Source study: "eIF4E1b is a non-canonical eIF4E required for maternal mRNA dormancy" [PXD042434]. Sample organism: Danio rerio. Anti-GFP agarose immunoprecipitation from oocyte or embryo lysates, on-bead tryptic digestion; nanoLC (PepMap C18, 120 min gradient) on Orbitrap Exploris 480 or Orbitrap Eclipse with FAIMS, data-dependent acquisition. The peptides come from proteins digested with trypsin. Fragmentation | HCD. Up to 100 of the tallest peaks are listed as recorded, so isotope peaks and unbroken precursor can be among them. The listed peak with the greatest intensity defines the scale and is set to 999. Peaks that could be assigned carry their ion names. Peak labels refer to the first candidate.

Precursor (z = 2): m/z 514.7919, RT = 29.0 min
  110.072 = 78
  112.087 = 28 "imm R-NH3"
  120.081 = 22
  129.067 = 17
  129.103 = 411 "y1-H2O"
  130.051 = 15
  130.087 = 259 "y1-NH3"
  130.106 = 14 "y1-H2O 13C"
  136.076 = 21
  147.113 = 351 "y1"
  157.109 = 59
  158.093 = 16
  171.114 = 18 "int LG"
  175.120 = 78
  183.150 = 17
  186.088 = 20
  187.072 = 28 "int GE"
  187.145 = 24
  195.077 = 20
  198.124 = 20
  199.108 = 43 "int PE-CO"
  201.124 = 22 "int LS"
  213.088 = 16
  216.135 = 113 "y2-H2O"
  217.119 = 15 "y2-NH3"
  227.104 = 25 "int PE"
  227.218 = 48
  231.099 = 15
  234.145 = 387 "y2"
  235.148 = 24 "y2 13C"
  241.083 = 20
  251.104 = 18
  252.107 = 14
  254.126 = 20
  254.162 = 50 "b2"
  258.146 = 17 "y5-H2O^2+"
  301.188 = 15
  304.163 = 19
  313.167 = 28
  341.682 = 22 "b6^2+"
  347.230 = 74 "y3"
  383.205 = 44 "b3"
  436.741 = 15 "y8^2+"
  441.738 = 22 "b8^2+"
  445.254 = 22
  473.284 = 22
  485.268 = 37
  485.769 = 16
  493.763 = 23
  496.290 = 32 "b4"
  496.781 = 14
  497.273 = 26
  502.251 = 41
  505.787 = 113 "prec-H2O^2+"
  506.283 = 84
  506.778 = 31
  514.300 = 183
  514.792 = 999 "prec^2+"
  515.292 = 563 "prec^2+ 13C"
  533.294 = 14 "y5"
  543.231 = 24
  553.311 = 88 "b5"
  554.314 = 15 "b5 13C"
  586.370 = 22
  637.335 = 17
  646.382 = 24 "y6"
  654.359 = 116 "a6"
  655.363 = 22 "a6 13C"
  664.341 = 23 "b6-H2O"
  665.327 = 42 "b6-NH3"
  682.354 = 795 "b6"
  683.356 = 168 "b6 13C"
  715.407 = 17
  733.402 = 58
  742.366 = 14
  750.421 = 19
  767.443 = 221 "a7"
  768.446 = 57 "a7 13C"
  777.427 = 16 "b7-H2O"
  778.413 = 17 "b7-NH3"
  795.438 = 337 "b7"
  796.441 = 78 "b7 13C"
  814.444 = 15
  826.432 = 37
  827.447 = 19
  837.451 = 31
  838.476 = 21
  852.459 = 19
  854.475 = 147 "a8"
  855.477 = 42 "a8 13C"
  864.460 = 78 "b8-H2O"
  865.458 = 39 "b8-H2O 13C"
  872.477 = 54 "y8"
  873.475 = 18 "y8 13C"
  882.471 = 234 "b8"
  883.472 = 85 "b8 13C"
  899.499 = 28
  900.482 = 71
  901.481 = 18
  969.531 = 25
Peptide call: RPELGELSK
Est. probability: 99%
Lower-ranked matches: none found
PTMs: none | Chemical formula: C44H77N13O15 | Calculated mass: 1027.5662 Da | Precursor error: +3.0 ppm | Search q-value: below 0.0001 | From protein: NADH dehydrogenase [ubiquinone] 1 alpha subcomplex subunit 8 (ndufa8, Q6PC22) | Protein positions: 119-127 | Precursor neutral mass: 1027.569 Da